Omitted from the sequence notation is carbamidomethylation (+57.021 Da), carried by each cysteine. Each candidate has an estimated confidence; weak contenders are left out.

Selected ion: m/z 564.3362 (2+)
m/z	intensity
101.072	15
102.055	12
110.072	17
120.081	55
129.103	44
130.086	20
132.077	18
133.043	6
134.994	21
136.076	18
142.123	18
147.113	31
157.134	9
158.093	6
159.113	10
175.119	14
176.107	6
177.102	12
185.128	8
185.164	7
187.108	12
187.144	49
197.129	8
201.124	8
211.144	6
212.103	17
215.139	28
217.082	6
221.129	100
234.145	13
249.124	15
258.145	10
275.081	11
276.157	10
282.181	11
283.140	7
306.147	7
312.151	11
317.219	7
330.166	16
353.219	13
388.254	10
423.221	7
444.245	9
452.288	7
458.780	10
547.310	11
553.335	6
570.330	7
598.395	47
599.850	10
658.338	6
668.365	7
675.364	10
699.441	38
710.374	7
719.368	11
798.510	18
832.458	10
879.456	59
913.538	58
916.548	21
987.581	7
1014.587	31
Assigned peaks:
y1	147.113
y3	317.219
y4	388.254
y6	598.395
y7	699.441
y8	798.510
y9	913.538
y10	1014.587
b2	215.139
b3	330.166
y1-H2O	129.103
y1-NH3	130.086
b2-H2O	197.129
a2	187.144
internal-PLA	282.181
internal-PLAA	353.219
internal-PLAAV	452.288
Proposed sequence: ITDVTPLAAVK (confidence 99%)
Mods: none | Calculated mass: 1126.6598 Da | Mass error: -1.7 ppm | Observed mass: 1126.658 Da

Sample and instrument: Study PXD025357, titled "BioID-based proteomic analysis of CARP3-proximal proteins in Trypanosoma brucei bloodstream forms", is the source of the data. The sample under study is from Trypanosoma brucei. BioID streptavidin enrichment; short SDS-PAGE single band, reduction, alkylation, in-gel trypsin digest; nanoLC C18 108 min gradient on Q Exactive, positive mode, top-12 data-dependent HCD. Sample conditions: material: cells; time: bloodstream form. The sample was digested using trypsin. Instrument = Q Exactive. Charge deconvolution was applied to those fragments whose charge was readable.